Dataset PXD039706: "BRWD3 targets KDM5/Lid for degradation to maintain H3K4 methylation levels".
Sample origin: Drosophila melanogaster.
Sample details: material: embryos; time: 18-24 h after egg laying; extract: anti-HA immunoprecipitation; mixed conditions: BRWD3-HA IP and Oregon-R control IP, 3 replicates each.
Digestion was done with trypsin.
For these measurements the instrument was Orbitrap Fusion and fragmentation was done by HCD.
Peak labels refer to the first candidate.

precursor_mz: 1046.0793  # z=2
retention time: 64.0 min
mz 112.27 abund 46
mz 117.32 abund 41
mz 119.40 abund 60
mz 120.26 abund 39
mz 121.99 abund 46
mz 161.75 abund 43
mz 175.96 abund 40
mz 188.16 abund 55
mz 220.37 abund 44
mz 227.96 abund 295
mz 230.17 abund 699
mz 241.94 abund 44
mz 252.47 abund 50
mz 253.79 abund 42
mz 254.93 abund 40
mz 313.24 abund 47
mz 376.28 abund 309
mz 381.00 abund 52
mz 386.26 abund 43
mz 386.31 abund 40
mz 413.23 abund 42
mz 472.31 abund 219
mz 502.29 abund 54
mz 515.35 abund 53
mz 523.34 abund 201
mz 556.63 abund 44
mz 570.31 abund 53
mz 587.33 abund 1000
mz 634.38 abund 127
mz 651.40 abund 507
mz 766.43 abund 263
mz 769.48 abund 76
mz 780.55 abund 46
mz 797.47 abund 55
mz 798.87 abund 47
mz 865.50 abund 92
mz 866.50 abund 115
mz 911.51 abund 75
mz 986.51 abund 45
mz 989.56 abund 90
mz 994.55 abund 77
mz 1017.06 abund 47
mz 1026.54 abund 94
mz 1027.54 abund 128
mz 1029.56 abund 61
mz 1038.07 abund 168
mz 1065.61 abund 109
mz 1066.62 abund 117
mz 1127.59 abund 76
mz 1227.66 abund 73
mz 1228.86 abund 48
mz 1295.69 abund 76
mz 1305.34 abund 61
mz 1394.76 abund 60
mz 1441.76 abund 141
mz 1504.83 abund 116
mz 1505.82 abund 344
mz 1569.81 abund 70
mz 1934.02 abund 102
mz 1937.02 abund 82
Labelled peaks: 230.17 cleaved tag, 376.28 y1+, 472.31 b2+, 523.34 y2+, 570.31 b3-NH3+, 587.33 b3+, 634.38 y3-NH3+, 651.40 y3+, 766.43 y4+, 769.48 a5+, 797.47 b5+, 865.50 y5+, 911.51 b6+, 1026.54 b7+, 1065.61 y7+, 1066.62 y7+ M+1, 1127.59 b8+, 1504.83 y11+
Interpretation: NK(tmt)DPLNDTVVDQFK(tmt) - 0.99
PTMs: a TMT 6/10/11-plex tag on K2 and a TMT 6/10/11-plex tag on K14 | Calculated mass: 2090.1414 Da | Error: +1.3 ppm | Matched intensity: 57% | Bonds covered: 11 of 13